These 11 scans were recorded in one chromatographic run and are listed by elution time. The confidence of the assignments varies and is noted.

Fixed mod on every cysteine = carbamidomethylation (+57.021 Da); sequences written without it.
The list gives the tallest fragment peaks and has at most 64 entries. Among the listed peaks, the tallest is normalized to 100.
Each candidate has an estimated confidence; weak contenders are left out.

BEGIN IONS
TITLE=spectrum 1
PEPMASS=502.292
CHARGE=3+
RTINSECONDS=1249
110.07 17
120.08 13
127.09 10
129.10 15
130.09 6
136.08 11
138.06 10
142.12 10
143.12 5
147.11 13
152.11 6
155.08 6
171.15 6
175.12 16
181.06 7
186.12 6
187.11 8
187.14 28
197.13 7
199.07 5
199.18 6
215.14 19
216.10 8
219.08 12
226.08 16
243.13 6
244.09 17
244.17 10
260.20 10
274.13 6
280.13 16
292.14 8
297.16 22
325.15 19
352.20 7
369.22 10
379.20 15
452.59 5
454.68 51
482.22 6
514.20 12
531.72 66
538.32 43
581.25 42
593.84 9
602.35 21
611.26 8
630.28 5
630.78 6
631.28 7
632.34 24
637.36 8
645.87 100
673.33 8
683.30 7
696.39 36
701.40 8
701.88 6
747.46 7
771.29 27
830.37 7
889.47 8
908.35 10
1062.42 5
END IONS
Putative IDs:
* LTSQATRPPAIPPR: 98%
Marked peaks: 175.12 y1, 187.14 a2, 197.13 b2-H2O, 215.14 b2, 352.20 y3-NH3, 369.22 y3, 538.32 y10++, 593.84 y11-NH3++, 602.35 y11++, 637.36 y12-NH3++, 645.87 y12++, 696.39 y13++, 747.46 y7

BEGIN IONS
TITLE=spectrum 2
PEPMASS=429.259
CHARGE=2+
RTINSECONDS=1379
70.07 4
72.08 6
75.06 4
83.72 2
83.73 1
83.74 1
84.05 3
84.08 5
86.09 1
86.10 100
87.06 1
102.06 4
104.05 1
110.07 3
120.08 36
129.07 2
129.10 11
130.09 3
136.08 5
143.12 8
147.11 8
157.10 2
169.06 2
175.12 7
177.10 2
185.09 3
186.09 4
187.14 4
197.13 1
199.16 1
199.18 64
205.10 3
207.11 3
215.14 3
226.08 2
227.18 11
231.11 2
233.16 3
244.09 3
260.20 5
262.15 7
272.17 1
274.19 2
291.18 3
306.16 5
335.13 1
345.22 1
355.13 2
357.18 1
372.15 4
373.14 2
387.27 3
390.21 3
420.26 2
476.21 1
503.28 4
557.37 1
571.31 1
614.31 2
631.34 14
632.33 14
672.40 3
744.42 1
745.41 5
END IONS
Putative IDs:
* LIGANEIK: 70%
* other: 30%
Marked peaks: 84.05 imm(E-H2O), 84.08 imm(K-NH3), 86.10 imm(L/I), 87.06 imm(N), 102.06 imm(E), 129.07 internal GA, 129.10 y1-H2O, 130.09 y1-NH3, 147.11 y1, 186.09 internal AN, 199.18 a2, 226.08 internal NE-H2O, 227.18 b2, 244.09 internal NE, 260.20 y2, 357.18 internal NEI, 372.15 internal GANE, 503.28 y4, 614.31 y6-NH3, 631.34 y6, 744.42 y7

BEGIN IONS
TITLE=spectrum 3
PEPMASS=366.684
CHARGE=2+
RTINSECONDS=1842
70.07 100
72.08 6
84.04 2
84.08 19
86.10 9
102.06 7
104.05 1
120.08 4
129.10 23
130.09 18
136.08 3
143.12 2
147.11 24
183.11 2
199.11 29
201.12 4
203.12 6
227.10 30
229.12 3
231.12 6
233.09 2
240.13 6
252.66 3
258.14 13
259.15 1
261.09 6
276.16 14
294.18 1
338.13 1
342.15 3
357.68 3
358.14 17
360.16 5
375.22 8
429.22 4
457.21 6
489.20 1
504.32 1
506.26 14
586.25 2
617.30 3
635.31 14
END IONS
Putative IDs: unidentified

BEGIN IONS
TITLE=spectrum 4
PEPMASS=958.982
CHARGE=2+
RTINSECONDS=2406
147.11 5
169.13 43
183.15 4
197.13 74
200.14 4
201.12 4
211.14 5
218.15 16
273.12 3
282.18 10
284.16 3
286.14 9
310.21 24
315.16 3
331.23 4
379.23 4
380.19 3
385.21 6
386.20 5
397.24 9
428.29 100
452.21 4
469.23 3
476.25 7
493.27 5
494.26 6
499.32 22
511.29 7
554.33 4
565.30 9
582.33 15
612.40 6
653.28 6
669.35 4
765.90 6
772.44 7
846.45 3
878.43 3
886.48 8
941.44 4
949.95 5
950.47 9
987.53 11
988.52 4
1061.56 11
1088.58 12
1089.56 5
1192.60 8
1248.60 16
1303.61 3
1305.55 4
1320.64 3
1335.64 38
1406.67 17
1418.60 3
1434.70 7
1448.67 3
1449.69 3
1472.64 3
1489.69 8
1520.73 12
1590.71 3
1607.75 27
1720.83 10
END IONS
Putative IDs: no confident match

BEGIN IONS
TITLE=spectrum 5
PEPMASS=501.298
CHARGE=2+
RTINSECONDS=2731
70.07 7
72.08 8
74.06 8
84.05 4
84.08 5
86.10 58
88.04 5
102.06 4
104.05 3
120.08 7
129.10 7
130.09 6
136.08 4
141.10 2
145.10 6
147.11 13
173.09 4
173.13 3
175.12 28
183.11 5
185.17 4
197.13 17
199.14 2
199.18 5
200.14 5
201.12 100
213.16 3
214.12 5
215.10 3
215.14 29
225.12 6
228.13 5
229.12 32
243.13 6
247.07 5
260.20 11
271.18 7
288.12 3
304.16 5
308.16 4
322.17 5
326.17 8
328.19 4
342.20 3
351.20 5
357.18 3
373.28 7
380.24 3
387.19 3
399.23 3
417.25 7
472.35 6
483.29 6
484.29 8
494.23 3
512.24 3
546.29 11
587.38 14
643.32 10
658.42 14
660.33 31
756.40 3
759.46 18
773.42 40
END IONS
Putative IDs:
* ELTADVLLK: 99%
Marked peaks: 72.08 imm(V), 74.06 imm(T), 84.05 imm(E-H2O), 84.08 imm(K-NH3), 86.10 imm(L/I), 88.04 imm(D), 102.06 a1, 129.10 y1-H2O, 130.09 y1-NH3, 147.11 y1, 215.14 a2, 225.12 b2-H2O, 243.13 b2, 260.20 y2, 288.12 internal TAD, 326.17 b3-H2O, 328.19 internal DVL, 373.28 y3, 380.24 y7++, 399.23 internal ADVL, 472.35 y4, 512.24 b5-H2O, 587.38 y5, 658.42 y6, 759.46 y7

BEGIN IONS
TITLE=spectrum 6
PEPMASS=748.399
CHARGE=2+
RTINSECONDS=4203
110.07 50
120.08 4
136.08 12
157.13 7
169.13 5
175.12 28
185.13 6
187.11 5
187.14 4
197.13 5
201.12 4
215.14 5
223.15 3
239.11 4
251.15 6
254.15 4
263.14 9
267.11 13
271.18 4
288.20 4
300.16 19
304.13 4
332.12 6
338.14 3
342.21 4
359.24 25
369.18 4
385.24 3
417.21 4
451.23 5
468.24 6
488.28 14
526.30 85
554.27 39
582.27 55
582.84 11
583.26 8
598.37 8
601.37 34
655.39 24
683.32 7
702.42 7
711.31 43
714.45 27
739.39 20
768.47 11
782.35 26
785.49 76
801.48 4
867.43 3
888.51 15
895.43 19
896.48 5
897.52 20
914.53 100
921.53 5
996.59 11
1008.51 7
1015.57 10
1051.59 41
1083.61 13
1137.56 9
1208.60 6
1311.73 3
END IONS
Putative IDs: no confident match
A peptide near this m/z would explain some peaks: ALDLSVEIGPLGGVR/2 at m/z 748.43, with 175.12 y1, 185.13 b2, 300.16 b3, 598.37 y6, 655.39 y7, 768.47 y8, 897.52 y9, 996.59 y10, 1083.61 y11, 1311.73 y13

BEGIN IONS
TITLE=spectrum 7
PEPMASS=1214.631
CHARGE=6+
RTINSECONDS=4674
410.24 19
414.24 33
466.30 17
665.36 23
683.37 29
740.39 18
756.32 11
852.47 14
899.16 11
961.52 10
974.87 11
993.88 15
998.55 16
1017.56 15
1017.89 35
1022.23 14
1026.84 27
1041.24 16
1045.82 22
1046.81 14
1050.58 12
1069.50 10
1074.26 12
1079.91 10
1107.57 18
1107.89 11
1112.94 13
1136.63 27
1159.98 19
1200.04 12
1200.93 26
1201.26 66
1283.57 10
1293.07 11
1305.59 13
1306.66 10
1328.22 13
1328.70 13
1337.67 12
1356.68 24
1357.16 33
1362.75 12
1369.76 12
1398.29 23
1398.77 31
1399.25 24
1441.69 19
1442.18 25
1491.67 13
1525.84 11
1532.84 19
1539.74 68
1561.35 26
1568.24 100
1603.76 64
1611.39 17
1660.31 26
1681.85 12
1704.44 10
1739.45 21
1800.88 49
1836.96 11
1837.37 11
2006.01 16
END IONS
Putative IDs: no confident match

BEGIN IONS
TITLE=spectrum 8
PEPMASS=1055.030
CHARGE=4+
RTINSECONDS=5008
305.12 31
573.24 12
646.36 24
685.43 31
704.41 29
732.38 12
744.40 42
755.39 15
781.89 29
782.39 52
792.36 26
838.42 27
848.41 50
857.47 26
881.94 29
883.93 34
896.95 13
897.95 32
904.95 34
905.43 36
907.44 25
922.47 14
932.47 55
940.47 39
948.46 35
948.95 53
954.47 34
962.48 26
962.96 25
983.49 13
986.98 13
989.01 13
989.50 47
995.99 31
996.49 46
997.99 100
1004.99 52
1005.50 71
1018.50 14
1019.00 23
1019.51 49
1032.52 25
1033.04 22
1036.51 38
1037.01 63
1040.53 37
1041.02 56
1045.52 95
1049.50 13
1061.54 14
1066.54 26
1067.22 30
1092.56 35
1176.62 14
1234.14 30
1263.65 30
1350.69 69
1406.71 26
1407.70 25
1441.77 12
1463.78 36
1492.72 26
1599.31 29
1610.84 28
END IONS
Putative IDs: unidentified

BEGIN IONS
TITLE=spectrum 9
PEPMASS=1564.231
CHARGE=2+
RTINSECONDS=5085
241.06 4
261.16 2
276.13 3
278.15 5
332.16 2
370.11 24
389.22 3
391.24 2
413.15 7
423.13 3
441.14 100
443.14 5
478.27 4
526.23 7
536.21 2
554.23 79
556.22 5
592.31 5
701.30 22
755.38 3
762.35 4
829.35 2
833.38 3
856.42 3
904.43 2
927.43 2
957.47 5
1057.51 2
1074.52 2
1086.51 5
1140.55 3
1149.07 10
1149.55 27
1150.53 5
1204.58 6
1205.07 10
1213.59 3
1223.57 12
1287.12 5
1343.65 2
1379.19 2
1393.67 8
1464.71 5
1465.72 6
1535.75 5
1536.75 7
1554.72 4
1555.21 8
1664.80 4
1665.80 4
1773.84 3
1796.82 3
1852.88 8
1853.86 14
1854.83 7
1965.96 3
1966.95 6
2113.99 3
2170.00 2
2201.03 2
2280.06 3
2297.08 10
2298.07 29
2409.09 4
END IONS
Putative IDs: unassigned

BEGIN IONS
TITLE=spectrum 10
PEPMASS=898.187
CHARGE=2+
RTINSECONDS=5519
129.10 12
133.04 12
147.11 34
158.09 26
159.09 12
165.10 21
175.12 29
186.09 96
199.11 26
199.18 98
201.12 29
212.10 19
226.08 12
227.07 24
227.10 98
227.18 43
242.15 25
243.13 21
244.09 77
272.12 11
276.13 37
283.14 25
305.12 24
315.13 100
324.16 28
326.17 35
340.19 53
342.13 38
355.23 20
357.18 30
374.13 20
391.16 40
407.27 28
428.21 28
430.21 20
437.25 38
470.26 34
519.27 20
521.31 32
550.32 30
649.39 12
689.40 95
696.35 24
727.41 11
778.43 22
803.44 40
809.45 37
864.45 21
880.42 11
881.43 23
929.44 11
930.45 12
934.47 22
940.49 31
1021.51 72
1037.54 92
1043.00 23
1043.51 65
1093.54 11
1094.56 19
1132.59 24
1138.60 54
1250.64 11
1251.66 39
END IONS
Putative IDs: no reliable match

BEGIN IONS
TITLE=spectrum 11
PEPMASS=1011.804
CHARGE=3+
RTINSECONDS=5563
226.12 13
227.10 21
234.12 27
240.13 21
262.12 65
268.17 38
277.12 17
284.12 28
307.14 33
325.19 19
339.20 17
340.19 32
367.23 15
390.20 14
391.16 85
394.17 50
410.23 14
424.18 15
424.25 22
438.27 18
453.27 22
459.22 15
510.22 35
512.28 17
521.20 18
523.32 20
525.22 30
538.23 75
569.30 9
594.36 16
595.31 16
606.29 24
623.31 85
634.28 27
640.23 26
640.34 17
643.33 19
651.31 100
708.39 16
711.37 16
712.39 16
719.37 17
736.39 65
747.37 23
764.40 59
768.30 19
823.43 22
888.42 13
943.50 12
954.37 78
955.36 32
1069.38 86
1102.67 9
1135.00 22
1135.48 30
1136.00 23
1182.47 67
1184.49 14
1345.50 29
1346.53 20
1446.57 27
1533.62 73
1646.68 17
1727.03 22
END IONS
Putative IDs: none found

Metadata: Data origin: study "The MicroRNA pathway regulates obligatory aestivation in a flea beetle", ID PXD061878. Species: Psylliodes chrysocephalus. Experimental condition: material: whole body, adult females (pool of 4). Proteins were proteolysed with trypsin. Acquisition: HCD on Q Exactive.